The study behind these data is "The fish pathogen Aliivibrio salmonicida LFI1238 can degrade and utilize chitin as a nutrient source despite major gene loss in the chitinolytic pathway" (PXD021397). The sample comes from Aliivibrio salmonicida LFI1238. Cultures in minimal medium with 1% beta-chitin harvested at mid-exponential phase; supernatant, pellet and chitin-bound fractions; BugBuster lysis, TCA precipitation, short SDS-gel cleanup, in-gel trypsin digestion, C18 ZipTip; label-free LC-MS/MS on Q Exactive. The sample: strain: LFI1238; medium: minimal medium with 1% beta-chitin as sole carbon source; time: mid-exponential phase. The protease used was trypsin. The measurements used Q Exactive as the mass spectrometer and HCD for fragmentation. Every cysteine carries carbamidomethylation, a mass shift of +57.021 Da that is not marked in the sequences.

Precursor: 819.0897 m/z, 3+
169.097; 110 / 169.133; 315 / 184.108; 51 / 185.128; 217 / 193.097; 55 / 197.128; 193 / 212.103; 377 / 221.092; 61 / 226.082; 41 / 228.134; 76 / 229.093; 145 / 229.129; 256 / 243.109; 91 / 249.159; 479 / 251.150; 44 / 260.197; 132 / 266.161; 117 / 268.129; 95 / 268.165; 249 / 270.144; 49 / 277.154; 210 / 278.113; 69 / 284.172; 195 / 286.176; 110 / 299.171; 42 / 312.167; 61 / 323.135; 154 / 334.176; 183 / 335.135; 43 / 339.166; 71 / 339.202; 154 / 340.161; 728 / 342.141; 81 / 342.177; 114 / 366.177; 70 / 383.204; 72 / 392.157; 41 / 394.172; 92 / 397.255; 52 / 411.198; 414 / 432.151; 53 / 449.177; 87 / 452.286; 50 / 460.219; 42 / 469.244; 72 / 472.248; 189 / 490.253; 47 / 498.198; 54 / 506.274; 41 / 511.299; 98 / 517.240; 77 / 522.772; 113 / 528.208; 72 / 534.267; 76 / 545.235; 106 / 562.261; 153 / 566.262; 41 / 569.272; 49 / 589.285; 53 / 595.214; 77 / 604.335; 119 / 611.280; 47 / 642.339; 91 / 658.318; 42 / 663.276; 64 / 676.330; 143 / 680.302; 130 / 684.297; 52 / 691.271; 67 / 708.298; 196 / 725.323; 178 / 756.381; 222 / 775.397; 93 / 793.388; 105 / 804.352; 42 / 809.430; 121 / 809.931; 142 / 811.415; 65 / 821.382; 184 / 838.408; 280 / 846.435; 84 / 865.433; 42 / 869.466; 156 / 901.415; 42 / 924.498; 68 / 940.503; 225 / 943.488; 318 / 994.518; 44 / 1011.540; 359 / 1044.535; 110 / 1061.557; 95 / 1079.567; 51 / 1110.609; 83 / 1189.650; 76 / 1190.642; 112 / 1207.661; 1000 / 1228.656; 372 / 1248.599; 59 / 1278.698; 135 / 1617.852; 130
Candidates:
#1 IYGYNNIPNQAPVAALNMNLHK [confident]
Mass error: -0.2 ppm
Explained intensity: 53%
Cleavages seen: 16 of 21
Protein's organism: Aliivibrio salmonicida
Precursor neutral mass: 2454.247 Da
Order taken from the database: I1-Y2, Y4-N5, P8-Q10, H21-K22
Explained peaks: 1207.661 = y11; 340.161 = internal PNQ; 249.159 = a2; 411.198 = internal PNQA; 1011.540 = y9; 838.408 = b7; 268.165 = internal APV; 940.503 = y8; 756.381 = y6; 277.154 = b2; 708.298 = b6-NH3; 284.172 = y2; 821.382 = b7-NH3; 334.176 = b3; 725.323 = b6; 869.466 = y7; 339.202 = internal APVA; 809.931 = y15 2+ M+1; 1278.698 = y12; 1617.852 = y15; 809.430 = y15 2+; 604.335 = y11 2+; 266.161 = y2-H2O; 342.177 = internal NNI; 1190.642 = y11-NH3; 511.299 = y4; 642.339 = y5; 449.177 = internal GYNN; 1110.609 = y10; 1248.599 = b11; 498.198 = internal YGYN; 397.255 = y3; 452.286 = internal PVAAL; 611.280 = b5; 994.518 = y9-NH3; 335.135 = internal GYN; 299.171 = internal ALN; 506.274 = y9 2+; 392.157 = internal YNN